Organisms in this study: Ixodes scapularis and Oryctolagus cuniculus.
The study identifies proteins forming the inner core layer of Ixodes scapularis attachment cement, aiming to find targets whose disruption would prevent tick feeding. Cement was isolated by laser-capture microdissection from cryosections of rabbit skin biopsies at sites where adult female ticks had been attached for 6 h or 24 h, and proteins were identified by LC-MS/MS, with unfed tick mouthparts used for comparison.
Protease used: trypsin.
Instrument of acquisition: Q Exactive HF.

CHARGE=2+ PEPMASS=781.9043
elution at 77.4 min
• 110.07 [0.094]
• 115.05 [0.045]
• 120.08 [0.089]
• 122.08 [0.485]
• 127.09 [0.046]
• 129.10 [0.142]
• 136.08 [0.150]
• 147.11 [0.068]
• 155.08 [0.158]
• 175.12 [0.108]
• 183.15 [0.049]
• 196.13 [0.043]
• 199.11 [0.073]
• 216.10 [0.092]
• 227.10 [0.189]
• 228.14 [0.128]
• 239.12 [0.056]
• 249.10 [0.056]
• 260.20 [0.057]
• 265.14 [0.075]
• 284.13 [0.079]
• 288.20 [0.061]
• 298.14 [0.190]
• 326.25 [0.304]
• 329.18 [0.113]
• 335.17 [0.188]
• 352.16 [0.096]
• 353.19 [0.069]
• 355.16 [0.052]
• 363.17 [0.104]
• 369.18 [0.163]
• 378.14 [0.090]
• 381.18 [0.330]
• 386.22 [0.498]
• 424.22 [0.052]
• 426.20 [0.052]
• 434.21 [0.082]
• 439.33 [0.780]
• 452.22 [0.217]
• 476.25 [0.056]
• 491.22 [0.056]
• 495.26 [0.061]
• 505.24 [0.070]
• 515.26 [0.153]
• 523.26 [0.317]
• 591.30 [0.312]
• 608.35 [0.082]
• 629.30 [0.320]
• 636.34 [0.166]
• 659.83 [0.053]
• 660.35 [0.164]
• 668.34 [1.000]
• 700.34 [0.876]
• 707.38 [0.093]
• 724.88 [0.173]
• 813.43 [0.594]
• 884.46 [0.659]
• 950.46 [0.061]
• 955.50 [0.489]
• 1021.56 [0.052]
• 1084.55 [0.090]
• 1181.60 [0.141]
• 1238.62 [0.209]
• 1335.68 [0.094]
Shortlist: {"PGPEAAIANEPNRAR": "80%"}
Measured neutral mass: 1561.794 Da
Peak annotations:
175.12 y1 +R
155.08 b2 +PG
381.18 b4 +PE
452.22 b5 +A
523.26 b6 +A
636.34 b7 +I
707.38 b8 +A
950.46 b10 +NE
363.17 b4-H2O
434.21 b5-H2O
505.24 b6-H2O
127.09 a2
353.19 a4
424.22 a5
495.26 a6
608.35 a7